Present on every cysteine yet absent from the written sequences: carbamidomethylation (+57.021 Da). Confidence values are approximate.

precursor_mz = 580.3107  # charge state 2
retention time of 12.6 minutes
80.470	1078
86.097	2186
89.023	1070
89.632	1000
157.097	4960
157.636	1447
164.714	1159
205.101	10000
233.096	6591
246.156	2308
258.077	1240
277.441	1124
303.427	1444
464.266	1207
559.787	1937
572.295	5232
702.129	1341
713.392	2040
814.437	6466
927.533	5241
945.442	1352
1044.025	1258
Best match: TMITAEHTKK
Probability: 90%
Competing matches: none
Modified residues: none
Molecular formula: C49H86N14O16S
Theoretical neutral mass: 1158.6067 Da
Matched intensity: 55%
Bonds covered: 3 of 9
From protein: 8-amino-7-ketopelargonate synthase (BATR1942_06300, A0ABM5LWI7)
Taxon: Bacillus atrophaeus
Observed mass: 1158.607 Da
Order not fixed by the main ion series: T1-M2, A5-K10
Interpreted peaks: y6 (713.392), y7 (814.437), y8 (927.533), y8++ (464.266), b2 (233.096), a2 (205.101), Imm-L/I (86.097)

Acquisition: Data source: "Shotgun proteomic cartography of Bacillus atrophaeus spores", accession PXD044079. Taxonomy: Bacillus atrophaeus ATCC 9372. Enzyme used for proteolysis: trypsin. Instrument used: Q Exactive HF.